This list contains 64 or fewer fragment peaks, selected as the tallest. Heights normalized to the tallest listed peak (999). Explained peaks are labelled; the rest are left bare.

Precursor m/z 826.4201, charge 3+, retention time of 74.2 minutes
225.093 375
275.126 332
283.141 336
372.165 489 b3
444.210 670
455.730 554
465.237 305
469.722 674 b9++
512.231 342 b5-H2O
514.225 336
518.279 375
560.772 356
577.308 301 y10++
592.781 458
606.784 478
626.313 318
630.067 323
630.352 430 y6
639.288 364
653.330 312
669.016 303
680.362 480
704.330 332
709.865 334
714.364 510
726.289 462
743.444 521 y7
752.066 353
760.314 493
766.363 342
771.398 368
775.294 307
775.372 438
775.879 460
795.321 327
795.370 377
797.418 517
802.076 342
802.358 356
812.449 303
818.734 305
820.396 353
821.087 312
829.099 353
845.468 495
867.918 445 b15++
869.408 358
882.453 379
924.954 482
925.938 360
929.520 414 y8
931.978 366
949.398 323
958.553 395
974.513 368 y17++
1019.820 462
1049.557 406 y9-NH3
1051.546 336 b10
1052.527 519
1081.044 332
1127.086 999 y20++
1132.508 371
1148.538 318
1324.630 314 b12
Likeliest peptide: SHFASSHALIC(+57.02)ISHWILGIGDR
Confidence in the match: high
PTMs: carbamidomethylation on C11
Calculated monoisotopic mass: 2476.2434 Da
Precursor error: -2.0 ppm
Share of listed intensity explained: 23%
Source protein: DNA-dependent protein kinase catalytic subunit (PRKDC, P78527)
Protein positions: 3902-3923
Order taken from the database: S1-H2, A4-S5, S6-L9, C11-I12, S13-H14, L17-R22

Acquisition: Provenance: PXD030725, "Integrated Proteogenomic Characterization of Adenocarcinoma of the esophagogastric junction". The sample was sourced from Homo sapiens. Sample conditions: material: esophagogastric junction tissue. Proteolysis: trypsin. Instrument for these spectra: autoflex.